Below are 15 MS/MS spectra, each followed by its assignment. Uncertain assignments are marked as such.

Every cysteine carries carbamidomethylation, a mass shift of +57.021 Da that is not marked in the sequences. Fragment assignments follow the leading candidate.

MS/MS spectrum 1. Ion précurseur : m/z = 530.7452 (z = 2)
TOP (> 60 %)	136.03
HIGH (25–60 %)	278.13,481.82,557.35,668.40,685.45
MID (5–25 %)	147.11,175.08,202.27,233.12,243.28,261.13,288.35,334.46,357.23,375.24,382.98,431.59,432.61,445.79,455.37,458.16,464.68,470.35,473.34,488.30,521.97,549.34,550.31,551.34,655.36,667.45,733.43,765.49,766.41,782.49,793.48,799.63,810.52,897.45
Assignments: y1 (175.08) | y2 (288.35) | y3 (455.37) | y5 (655.36) | y7 (897.45) | b2 (278.13) | y3-H3PO4 (357.23) | y4-H3PO4 (470.35) | y4-H2O (550.31) | y5-H3PO4 (557.35) | y6-H3PO4 (685.45) | y6-H2O (765.49) | y7-H3PO4 (799.63) | b2-NH3 (261.13) | prec-H3PO4^2 (481.82) | prec-H2O^2 (521.97)
Leading candidate: YNQSIS(+79.97)LR [moderate]; alternatively YNQS(+79.97)ISLR [very weak]
These differ only in where the modification sits.
Protein match: Solute carrier family 53 member 1 (XPR1, Q9UBH6)

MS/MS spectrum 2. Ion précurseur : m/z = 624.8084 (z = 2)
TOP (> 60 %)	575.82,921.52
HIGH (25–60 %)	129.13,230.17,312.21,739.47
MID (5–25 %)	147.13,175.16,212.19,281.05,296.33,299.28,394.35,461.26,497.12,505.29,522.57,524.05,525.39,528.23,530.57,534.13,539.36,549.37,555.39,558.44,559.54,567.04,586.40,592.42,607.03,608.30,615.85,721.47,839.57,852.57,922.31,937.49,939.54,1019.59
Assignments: y1 (175.16) | y2 (312.21) | y4 (555.39) | y6 (739.47) | y7 (852.57) | y8 (1019.59) | b2 (230.17) | b8 (937.49) | y5-H2O (608.30) | y6-H2O (721.47) | y8-H3PO4 (921.52) | y8-H3PO4^2 (461.26) | b2-H2O (212.19) | b3-H3PO4 (299.28) | b5-H3PO4 (525.39) | b8-H3PO4 (839.57) | prec-H3PO4^2 (575.82) | prec-H2O^2 (615.85)
Leading candidate: TKS(+79.97)LIAQDHR [very strong]
Molecular formula: C49H86N17O19P
Monoisotopic mass: 1247.6024 Da
Protein match: Rho guanine nucleotide exchange factor 10 (ARHGEF10, O15013)
Stretches of unproven order: T1-K2, I5-A6, Q7-D8

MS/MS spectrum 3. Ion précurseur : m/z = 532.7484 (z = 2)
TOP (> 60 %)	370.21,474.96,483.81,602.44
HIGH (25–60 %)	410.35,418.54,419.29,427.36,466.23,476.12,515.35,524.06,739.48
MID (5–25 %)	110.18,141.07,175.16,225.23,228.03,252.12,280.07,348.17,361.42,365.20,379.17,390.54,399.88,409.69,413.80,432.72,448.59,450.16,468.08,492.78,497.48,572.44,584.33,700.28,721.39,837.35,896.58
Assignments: y1 (175.16) | y6 (700.28) | y7 (837.35) | y7^2 (419.29) | b2 (228.03) | b3 (365.20) | y5-H3PO4 (515.35) | y6-H3PO4 (602.44) | y7-H3PO4 (739.48) | y7-H3PO4^2 (370.21) | y8-H3PO4^2 (427.36) | b3-NH3 (348.17) | b7-H3PO4 (721.39) | b7-H3PO4^2 (361.42) | b7^2 or y7-H2O^2 (410.35) | prec-H3PO4^2 (483.81) | prec-H2O^2 (524.06) | Imm-H (110.18)
Leading candidate: INHSSS(+79.97)LAR [weak]; alternatively INHSS(+79.97)SLAR [very weak]; alternatively INHS(+79.97)SSLAR [very weak]
These differ only in where the modification sits.
Protein match: Protein furry homolog-like (FRYL, O94915)

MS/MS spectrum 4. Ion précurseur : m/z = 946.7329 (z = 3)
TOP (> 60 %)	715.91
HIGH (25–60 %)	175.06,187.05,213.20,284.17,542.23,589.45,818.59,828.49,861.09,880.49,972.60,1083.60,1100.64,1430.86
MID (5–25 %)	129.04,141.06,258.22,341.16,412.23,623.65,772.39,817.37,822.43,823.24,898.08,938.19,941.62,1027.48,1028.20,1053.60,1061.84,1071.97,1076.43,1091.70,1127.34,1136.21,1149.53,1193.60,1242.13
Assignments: y1 (175.06) | y5 (589.45) | y7 (818.59) | y9 (1083.60) | y9^2 (542.23) | y12 (1430.86) | y12^2 (715.91) | y13^2 (772.39) | y15^2 (880.49) | y23^3 (861.09) | b2 (187.05) | b3 (258.22) | y17-H3PO4^2 (972.60) | y19-H3PO4^2 (1071.97) | y20-H3PO4^2 (1100.64) | y21-H3PO4^2 (1136.21) | y22-H3PO4^2 (1193.60) | y23-H3PO4^2 (1242.13) | b18-H3PO4^2 (898.08) | y16^2 or b18-H2O^2 (938.19) | b21-H3PO4^2 or y18-H2O^2 (1076.43) | y20^2 or b12-NH3 (1149.53)
Leading candidate: ADAPDAGAQS(+79.97)DSELPSYHQNDVSLDR [strong]
Molecular formula: C113H173N34O50P
Monoisotopic mass: 2837.1777 Da
Protein match: Golgi-specific brefeldin A-resistance guanine nucleotide exchange factor 1 (GBF1, Q92538)
Stretches of unproven order: A1-D2, P4-D11, S12-E13, P15-Y17, H18-Q19, N20-D21, V22-D25

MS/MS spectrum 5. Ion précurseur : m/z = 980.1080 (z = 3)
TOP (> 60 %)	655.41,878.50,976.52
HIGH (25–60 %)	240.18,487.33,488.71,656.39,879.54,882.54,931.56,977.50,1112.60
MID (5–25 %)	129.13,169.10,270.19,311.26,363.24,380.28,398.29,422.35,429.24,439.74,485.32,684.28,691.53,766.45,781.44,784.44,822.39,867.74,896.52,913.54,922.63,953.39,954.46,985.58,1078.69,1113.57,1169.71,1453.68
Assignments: -
Leading candidate: unassigned

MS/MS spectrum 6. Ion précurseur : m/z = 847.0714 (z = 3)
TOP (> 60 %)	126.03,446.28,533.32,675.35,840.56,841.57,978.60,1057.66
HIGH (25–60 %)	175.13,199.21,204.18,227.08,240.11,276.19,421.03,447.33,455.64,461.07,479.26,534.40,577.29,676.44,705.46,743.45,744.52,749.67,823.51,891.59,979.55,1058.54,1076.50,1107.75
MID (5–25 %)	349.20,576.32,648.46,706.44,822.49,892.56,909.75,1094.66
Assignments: -
Leading candidate: unidentified

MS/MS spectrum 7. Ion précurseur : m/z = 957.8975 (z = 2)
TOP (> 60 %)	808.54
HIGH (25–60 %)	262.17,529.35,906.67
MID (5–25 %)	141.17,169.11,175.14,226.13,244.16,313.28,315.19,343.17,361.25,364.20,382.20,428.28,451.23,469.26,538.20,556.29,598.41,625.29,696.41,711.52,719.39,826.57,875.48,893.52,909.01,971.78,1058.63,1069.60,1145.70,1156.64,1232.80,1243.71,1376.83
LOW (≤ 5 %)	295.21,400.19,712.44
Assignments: y2 (262.17) | y3 (361.25) | y5 (529.35) | y6 (696.41) | y8 (906.67) | y9 (1069.60) | y10 (1156.64) | y11 (1243.71) | y6-H3PO4 (598.41) | y7-H3PO4 (711.52) | y8-H3PO4 (808.54) | y10-H3PO4 (1058.63) | y11-H3PO4 (1145.70) | y12-H3PO4 (1232.80) | y14-H3PO4 (1376.83) | b4-H3PO4 (343.17) | b5-H3PO4 (400.19) | b2 or y1 (175.14) | b3-H3PO4 or y2-H2O (244.16) | prec-H3PO4^2 (909.01)
Leading candidate: SSS(+79.97)VGSSSSYPIS(+79.97)PAVSR [weak]; alternatively SS(+79.97)SVGSSSSYPIS(+79.97)PAVSR [weak]; alternatively S(+79.97)SSVGSSSSYPIS(+79.97)PAVSR [very weak]
These differ only in where the modification sits.
Protein match: Plectin (PLEC, Q15149)

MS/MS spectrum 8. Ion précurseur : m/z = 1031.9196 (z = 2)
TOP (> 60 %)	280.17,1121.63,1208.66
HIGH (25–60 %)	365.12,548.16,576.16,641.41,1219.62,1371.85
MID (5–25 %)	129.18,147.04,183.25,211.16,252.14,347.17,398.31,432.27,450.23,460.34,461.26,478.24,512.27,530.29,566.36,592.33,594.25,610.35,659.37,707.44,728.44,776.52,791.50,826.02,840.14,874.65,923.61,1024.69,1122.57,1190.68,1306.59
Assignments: y1 (147.04) | y6 (592.33) | y7 (707.44) | y10 (1122.57) | y11 (1219.62) | y11^2 (610.35) | y12 (1306.59) | b5 (594.25) | y1-H2O (129.18) | y8-H3PO4 (776.52) | y9-H3PO4 (923.61) | y10-H3PO4 (1024.69) | y11-H3PO4 (1121.63) | y12-H3PO4 (1208.66) | y13-H3PO4 (1371.85) | y15-H3PO4^2 (791.50) | b5-H2O (576.16) | b6-H3PO4 (659.37) | a5 (566.36)
Leading candidate: ESS(+79.97)PLYSPTFS(+79.97)DSTSAVK [weak]; alternatively ES(+79.97)SPLYSPTFS(+79.97)DSTSAVK [very weak]; alternatively ESS(+79.97)PLYSPT(+79.97)FSDSTSAVK [very weak]
These differ only in where the modification sits.

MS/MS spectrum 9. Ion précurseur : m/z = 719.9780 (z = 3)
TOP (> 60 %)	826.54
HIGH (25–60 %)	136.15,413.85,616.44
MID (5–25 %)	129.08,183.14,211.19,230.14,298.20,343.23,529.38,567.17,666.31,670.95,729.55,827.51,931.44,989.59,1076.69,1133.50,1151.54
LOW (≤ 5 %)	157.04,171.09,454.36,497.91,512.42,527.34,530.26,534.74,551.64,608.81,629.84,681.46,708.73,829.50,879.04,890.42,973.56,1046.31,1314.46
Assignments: y5 (529.38) | y6 (616.44) | y7 (729.55) | y8 (826.54) | y8^2 (413.85) | y9 (989.59) | y10 (1076.69) | y3-H2O (343.23) | y5-NH3 (512.42) | b5-H3PO4 (567.17) | b11-H2O (1151.54) | b12-H2O (1314.46) | Imm-Y (136.15) | y5 iso1 (530.26) | y8 iso1 (827.51)
Leading candidate: SRS(+79.97)S(+79.97)SVGSSSSYPISPAVSR [very weak]; alternatively S(+79.97)RSSS(+79.97)VGSSSSYPISPAVSR [very weak]; alternatively SRS(+79.97)SS(+79.97)VGSSSSYPISPAVSR [very weak]; alternatively S(+79.97)RSS(+79.97)SVGSSSSYPISPAVSR [very weak]
These differ only in where the modification sits.

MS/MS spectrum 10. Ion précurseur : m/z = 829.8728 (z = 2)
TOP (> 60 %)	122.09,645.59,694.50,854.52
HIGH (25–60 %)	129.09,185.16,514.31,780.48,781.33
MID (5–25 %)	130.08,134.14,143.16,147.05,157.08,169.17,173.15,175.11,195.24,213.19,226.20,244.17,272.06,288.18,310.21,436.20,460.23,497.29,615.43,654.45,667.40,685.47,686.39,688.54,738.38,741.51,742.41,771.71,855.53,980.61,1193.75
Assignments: y1 (175.11) | y2 (288.18) | y4 (514.31) | y5 (615.43) | y6 (686.39) | y8 (854.52) | y13^2 (694.50) | b2 (185.16) | b3 (272.06) | y4-NH3 (497.29) | y10-H3PO4 (980.61) | y13-H2O^2 (685.47) | a2 (157.08) | a3 (244.17) | y13-H3PO4^2 or y12^2 (645.59) | prec-H3PO4^2 (781.33) | y8 iso1 (855.53)
Leading candidate: SPSPPDGS(+79.97)PAATPEIR [very strong]
Molecular formula: C67H108N19O28P
Monoisotopic mass: 1657.7349 Da
Protein match: Myc box-dependent-interacting protein 1 (BIN1, O00499)
Stretches of unproven order: S1-P2, P4-S8, P9-A10, P13-E14

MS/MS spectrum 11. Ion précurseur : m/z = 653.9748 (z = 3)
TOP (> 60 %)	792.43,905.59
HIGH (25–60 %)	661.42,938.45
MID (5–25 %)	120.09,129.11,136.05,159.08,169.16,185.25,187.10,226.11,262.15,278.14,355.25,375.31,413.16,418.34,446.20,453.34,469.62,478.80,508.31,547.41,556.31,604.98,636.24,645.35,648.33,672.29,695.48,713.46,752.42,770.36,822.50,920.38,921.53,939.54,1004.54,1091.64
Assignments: y2 (262.15) | y3 (375.31) | y4 (446.20) | y5 (547.41) | y6 (661.42) | y7 (792.43) | y8 (905.59) | y8^2 (453.34) | y9 (1004.54) | y10 (1091.64) | b7 (770.36) | b9^2 (478.80) | y1-H2O (129.11) | b2-NH3 (226.11) | b4-H3PO4 (413.16) | b7-H3PO4 (672.29) | b9-H2O (938.45) | prec-H2O^3 (648.33) | b9-H2O iso1 (939.54)
Leading candidate: QNS(+79.97)TTTGVSVIMNTALDK [weak]; alternatively QNST(+79.97)TTGVSVIMNTALDK [very weak]; alternatively QNSTT(+79.97)TGVSVIMNTALDK [very weak]; alternatively QNSTTT(+79.97)GVSVIMNTALDK [very weak]
These differ only in where the modification sits.
Protein match: Serine/threonine-protein kinase DCLK2 (DCLK2, Q8N568)

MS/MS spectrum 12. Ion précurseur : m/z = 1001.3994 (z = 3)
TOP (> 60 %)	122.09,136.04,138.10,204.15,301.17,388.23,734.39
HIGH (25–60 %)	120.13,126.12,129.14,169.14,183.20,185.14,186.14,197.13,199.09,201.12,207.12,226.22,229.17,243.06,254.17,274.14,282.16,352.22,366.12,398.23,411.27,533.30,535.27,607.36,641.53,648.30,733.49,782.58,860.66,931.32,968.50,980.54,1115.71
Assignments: -
Leading candidate: none found

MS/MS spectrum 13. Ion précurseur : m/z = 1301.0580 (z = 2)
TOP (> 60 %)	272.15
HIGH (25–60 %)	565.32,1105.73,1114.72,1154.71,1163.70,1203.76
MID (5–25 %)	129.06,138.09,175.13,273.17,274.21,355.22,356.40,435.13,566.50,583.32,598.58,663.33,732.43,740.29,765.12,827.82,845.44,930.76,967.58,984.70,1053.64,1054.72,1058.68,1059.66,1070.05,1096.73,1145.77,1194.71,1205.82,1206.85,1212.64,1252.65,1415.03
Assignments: y1 (175.13) | y2 (272.15) | y5 (663.33) | y8 (1058.68) | b9 (984.70) | y3-H3PO4 (355.22) | y3-H2O (435.13) | y5-H3PO4 (565.32) | y6-H3PO4 (732.43) | y7-H3PO4 (845.44) | b9-NH3 (967.58) | b10-H3PO4 (1053.64) | y3-H3PO4 iso1 (356.40) | b10-H3PO4 iso1 (1054.72) | y8 iso1 (1059.66)
Leading candidate: VQSLEGEKLS(+79.97)PKS(+79.97)DIS(+79.97)PLT(+79.97)PR [strong]; alternatively VQS(+79.97)LEGEKLSPKS(+79.97)DIS(+79.97)PLT(+79.97)PR [very weak]
These differ only in where the modification sits.
Molecular formula: C99H173N27O46P4
Monoisotopic mass: 2600.0978 Da
Protein match: Microtubule-associated protein 1B (MAP1B, P46821)
Stretches of unproven order: V1-L9, S10-S13, D14-S16, P17-T19

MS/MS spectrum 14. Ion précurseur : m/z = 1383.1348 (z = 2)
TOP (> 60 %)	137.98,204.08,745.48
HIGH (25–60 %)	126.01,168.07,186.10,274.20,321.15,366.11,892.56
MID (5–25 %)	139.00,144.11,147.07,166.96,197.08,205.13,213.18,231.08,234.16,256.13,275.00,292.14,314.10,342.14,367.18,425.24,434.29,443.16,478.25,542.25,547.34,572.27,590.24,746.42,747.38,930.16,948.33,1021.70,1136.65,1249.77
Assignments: y1 (147.07) | y2 (234.16) | y3 (321.15) | y4 (434.29) | y5 (547.34) | y7 (745.48) | y8 (892.56) | y9 (1021.70) | y10 (1136.65) | y11 (1249.77) | b2 (231.08) | b2-H2O (213.18) | b3-H2O (342.14) | b4-H2O (443.16) | b5-H2O (590.24) | y7 iso1 (746.42)
Leading candidate: ETETFSDSS(+79.97)PIEIIDEFPTLISSK [moderate]; alternatively ETETFSDS(+79.97)SPIEIIDEFPTLISSK [very weak]; alternatively ETETFS(+79.97)DSSPIEIIDEFPTLISSK [very weak]
These differ only in where the modification sits.
Protein match: Reticulon-4 (RTN4, Q9NQC3)

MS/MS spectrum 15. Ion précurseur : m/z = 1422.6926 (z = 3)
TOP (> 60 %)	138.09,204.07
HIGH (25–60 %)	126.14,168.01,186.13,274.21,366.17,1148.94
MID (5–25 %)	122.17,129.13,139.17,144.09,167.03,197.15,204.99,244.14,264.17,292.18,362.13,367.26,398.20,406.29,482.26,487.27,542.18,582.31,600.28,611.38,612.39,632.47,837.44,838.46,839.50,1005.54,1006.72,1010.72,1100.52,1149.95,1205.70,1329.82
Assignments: -
Leading candidate: not identified

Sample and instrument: Sample: Homo sapiens. Tandem mass spectra were obtained on Orbitrap Fusion Lumos. MS2 resolution: low (0.5 m/z tolerance).